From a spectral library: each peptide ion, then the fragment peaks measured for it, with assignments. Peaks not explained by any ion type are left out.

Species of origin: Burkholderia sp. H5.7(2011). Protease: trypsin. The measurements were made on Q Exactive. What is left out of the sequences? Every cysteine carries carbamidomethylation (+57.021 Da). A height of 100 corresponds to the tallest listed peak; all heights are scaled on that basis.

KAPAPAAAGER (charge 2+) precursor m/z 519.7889
84.081 | 57.0 (Imm-K-NH3)
101.108 | 7.2 (a1)
141.102 | 33.7 (AP-CO internal)
169.097 | 48.8 (AP internal)
175.119 | 10.2 (y1)
182.130 | 7.3 (b2-H2O)
183.113 | 4.7 (b2-NH3)
200.140 | 13.4 (b2)
240.134 | 7.3 (APA internal)
311.171 | 1.5 (APAA internal)
336.177 | 99.2 (y7 2+)
340.234 | 1.3 (a4)
351.203 | 3.4 (b4-NH3)
361.182 | 1.8 (y3)
368.232 | 1.4 (b4)
371.695 | 7.5 (y8 2+)
420.223 | 26.8 (y9 2+)
432.221 | 4.7 (y4)
455.742 | 4.1 (y10 2+)
479.261 | 1.4 (PAPAAA internal)
503.258 | 15.0 (y5)
574.297 | 12.4 (y6)
654.316 | 1.5 (y7-NH3)
671.348 | 100.0 (y7)
742.386 | 17.5 (y8)
839.438 | 84.7 (y9)
910.475 | 23.3 (y10)
Estimated probability: 99%

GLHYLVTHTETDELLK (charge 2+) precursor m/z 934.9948
129.103 | 20.2 (y1-H2O)
130.087 | 9.8 (y1-NH3)
147.113 | 24.4 (y1)
260.197 | 25.3 (y2)
290.161 | 29.9 (b3-H2O)
301.129 | 13.4 (HY internal)
308.172 | 100.0 (b3)
443.238 | 19.2 (a4)
471.235 | 57.8 (b4)
502.324 | 17.3 (y4)
556.326 | 15.8 (a5)
584.322 | 46.2 (b5)
683.389 | 37.5 (b6)
718.402 | 11.1 (y6)
748.856 | 58.8 (b13 2+)
805.398 | 19.5 (b14 2+)
849.944 | 24.6 (y14 2+)
925.987 | 13.8 (prec-H2O 2+)
926.482 | 20.4 (prec-NH3 2+)
948.492 | 21.6 (y8)
1085.552 | 26.5 (y9)
1168.574 | 10.6 (y10-H2O)
1186.600 | 57.2 (y10)
1285.670 | 35.9 (y11)
1367.656 | 10.5 (b12)
1398.750 | 42.4 (y12)
1496.701 | 11.2 (b13)
1561.812 | 25.9 (y13)
Estimated probability: 99%

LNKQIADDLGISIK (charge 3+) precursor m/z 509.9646
129.102 | 55.8 (y1-H2O)
130.086 | 16.0 (y1-NH3)
147.113 | 36.7 (y1)
173.129 | 15.3 (IS-CO internal)
183.113 | 14.4 (IS-H2O internal)
201.124 | 23.2 (IS internal)
228.135 | 12.0 (b2)
240.134 | 13.1 (GIS-H2O internal)
243.146 | 14.8 (NK internal)
258.144 | 14.0 (GIS internal)
260.197 | 15.3 (y2)
347.229 | 46.6 (y3)
356.230 | 8.7 (b3)
371.206 | 9.9 (NKQ internal)
401.167 | 9.7 (DDLG internal)
460.315 | 11.2 (y4)
467.262 | 11.9 (b4-NH3)
484.289 | 37.0 (b4)
517.336 | 100.0 (y5)
580.346 | 10.4 (b5-NH3)
597.376 | 14.7 (b5)
630.423 | 35.6 (y6)
745.446 | 28.7 (y7)
860.473 | 46.8 (y8)
898.464 | 18.0 (b8)
931.511 | 28.5 (y9)
1044.593 | 17.8 (y10)
Estimated probability: 99%

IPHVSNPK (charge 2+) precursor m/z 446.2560
70.066 | 62.0 (Imm-P)
72.081 | 4.6 (Imm-V)
84.081 | 23.9 (Imm-K-NH3)
86.097 | 36.1 (Imm-L/I)
110.072 | 24.8 (Imm-H)
129.103 | 40.5 (y1-H2O)
147.113 | 5.9 (y1)
183.150 | 11.1 (a2)
207.125 | 4.5 (PH-CO internal)
209.140 | 9.3 (HV-CO internal)
211.144 | 9.7 (b2)
226.155 | 8.5 (y2-H2O)
235.119 | 32.8 (PH internal)
237.135 | 10.9 (HV internal)
244.166 | 23.3 (y2)
341.188 | 91.6 (y6 2+)
348.202 | 5.2 (b3)
358.208 | 4.5 (y3)
380.708 | 4.3 (y7-H2O 2+)
389.714 | 100.0 (y7 2+)
438.207 | 11.3 (HVSN internal)
535.263 | 9.5 (PHVSN internal)
544.309 | 42.8 (y5)
681.369 | 27.0 (y6)
778.420 | 8.4 (y7)
Estimated probability: 99%

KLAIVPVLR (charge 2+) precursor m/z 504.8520
70.066 | 11.4 (Imm-P)
72.082 | 17.8 (Imm-V)
84.081 | 100.0 (Imm-K-NH3)
86.097 | 29.1 (Imm-L/I)
101.108 | 12.2 (a1)
157.134 | 3.5 (LA-CO internal)
175.119 | 16.3 (y1)
185.129 | 4.9 (LA internal)
197.131 | 3.7 (VP internal)
214.191 | 4.1 (a2)
224.176 | 7.5 (b2-H2O)
225.160 | 5.8 (b2-NH3)
242.186 | 8.2 (b2)
271.178 | 2.9 (y2-NH3)
295.213 | 3.7 (b3-H2O)
296.195 | 3.4 (b3-NH3)
298.213 | 3.2 (LAI internal)
313.224 | 5.2 (b3)
398.314 | 4.2 (a4)
426.308 | 3.7 (b4)
467.298 | 10.6 (y4-NH3)
484.325 | 31.7 (y4)
496.342 | 2.7 (prec-NH3 2+)
525.377 | 3.1 (b5)
583.393 | 24.5 (y5)
696.478 | 22.8 (y6)
767.515 | 82.9 (y7)
880.599 | 36.4 (y8)
Estimated probability: 99%

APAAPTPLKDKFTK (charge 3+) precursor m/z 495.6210
129.102 | 43.8 (y1-H2O)
130.086 | 13.0 (y1-NH3)
141.102 | 100.0 (a2)
147.113 | 20.7 (y1)
169.097 | 85.6 (b2)
171.113 | 27.1 (PT-CO internal)
199.107 | 29.1 (PT internal)
240.134 | 61.1 (b3)
248.160 | 15.5 (y2)
311.172 | 9.2 (b4)
395.228 | 9.4 (y3)
438.235 | 14.1 (PAAPT internal)
471.941 | 68.2 (y13 3+)
479.788 | 8.7 (y8-H2O 2+)
488.794 | 53.2 (y8 2+)
523.323 | 15.9 (y4)
530.312 | 7.5 (y9-H2O 2+)
539.318 | 11.7 (y9 2+)
578.839 | 19.3 (y10-H2O 2+)
587.844 | 44.4 (y10 2+)
614.358 | 12.3 (y11-H2O 2+)
623.362 | 46.2 (y11 2+)
638.349 | 19.8 (y5)
649.879 | 11.0 (y12-H2O 2+)
650.380 | 13.2 (y12-H2O 2+ M+1)
658.881 | 50.8 (y12 2+)
707.406 | 9.7 (y13 2+)
707.909 | 13.2 (y13 2+ M+1)
766.443 | 24.0 (y6)
830.476 | 11.5 (b9-NH3)
879.537 | 8.5 (y7)
976.581 | 58.2 (y8)
1077.637 | 8.3 (y9)
1174.687 | 11.2 (y10)
Estimated probability: 99%